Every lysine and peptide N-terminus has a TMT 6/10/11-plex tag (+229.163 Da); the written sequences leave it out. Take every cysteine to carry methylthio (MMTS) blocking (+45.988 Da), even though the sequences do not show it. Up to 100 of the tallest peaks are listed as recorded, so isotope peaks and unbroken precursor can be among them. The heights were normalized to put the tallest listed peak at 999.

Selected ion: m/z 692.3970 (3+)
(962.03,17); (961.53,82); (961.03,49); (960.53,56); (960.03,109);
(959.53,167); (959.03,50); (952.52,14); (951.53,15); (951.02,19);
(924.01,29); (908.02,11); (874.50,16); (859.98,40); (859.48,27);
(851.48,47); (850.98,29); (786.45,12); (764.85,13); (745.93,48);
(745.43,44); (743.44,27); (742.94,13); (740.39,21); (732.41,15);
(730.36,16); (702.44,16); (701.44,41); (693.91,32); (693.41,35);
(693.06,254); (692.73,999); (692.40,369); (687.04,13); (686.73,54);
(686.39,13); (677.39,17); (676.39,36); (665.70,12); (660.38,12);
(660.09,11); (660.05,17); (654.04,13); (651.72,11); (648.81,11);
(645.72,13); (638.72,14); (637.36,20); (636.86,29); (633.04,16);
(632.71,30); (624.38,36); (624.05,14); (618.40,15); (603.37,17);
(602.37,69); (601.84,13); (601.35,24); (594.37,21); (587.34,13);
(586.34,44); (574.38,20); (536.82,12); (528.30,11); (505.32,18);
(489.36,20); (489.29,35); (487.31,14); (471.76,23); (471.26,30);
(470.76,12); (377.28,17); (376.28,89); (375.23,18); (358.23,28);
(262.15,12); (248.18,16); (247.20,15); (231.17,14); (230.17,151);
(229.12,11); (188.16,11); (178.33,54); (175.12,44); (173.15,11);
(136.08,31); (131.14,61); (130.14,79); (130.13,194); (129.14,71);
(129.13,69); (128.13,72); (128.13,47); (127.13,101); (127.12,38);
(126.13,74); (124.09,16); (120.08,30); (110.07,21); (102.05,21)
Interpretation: QLDEKEALVSQ[Deamidated]LSR (very high)
Molecular formula: C84[13C]8H157N21[15N]2O30 | Calculated mass: 2074.1676 Da | Precursor mass error: +0.8 ppm | Intensity explained: 40% | Bond coverage: 10 of 13 | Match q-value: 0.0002 | Protein's organism: Mus musculus | Observed mass: 2074.169 Da | Order taken from the database: L2-D3, E4-K5, L8-V9
Peak identities:
y1 175.12
y2 262.15
y3 375.23
y8 874.50
y11(2+) 745.43
y13(2+) 859.48
b1 358.23
b3 586.34
b5(2+) 536.82
b6(2+) 601.35
b7(2+) 636.86
b9(2+) 742.94
b10(2+) 786.45
b11(2+) 850.98
parent-H2O(3+) 686.39
parent-NH3(3+) 686.73
parent(3+) 692.40
immonium E 102.05
whole tag 230.17
reporter 126.13
reporter 127.12
reporter 127.13
reporter 128.13
reporter 128.13
reporter 129.13
reporter 129.14
reporter 130.13
reporter 130.14
reporter 131.14
whole tag+i 231.17
b3+i 587.34
b6(2+)+i 601.84
b7(2+)+i 637.36
y11(2+)+i 745.93
b11(2+)+i 851.48
y13(2+)+i 859.98

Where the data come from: The sample was taken from Mus musculus. Experimental condition: strain: C57BL/6J; material: quadriceps muscle; extract: TiO2 phosphopeptide enrichment (acetyl-lysine flow-through); sex: female; mixed groups: young, aged, aged + Corylin, pooled reference. Digested with trypsin. The instrument used was Orbitrap Fusion Lumos.